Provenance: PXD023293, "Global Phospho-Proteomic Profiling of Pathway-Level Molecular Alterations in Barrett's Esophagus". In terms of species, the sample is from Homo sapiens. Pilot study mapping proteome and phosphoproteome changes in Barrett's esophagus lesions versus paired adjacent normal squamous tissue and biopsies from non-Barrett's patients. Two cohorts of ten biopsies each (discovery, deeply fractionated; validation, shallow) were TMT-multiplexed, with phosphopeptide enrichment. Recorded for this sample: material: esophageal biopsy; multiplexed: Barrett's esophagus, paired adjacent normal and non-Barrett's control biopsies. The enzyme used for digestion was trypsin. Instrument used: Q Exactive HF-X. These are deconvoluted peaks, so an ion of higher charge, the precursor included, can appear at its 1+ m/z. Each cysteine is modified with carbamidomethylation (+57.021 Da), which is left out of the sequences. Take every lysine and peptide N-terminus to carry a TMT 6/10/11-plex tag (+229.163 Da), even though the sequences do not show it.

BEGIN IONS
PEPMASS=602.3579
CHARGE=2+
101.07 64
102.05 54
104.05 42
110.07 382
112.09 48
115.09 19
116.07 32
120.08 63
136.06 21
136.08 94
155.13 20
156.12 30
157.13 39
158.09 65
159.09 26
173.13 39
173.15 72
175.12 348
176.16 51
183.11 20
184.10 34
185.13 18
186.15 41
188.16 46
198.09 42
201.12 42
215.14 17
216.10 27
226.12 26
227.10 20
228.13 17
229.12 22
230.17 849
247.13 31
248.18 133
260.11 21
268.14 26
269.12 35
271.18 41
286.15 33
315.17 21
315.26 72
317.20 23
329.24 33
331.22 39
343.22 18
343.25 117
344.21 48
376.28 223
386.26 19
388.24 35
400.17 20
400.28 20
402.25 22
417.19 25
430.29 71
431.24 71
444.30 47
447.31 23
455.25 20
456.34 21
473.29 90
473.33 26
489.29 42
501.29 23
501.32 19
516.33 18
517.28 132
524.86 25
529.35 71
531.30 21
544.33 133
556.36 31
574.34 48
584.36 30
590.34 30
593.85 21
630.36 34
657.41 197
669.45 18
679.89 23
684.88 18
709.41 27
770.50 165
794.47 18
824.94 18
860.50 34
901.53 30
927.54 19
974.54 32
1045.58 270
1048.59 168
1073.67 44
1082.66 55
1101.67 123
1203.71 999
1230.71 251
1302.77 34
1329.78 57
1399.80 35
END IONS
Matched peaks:
- 175.12: y1 +R
- 860.50: y7
- 344.21: b1 +N
- 431.24: b2 +S
- 544.33: b3 +L
- 657.41: b4 +L
- 770.50: b5 +L
- 901.53: b6 +M
- 158.09: y1-NH3
- 286.15: y2-NH3
- 417.19: y3-NH3
- 516.33: a3
- 593.85: p-NH3++
- 1203.71: p
- 101.07: Q immonium
- 104.05: M immonium
- 112.09: R-NH3 immonium
- 230.17: tag ion
Ranked matches:
  NSLLLMQR, 0.98
Calculated monoisotopic mass: 1202.7008 Da
Mass error: +0.4 ppm
Explained intensity: 43%
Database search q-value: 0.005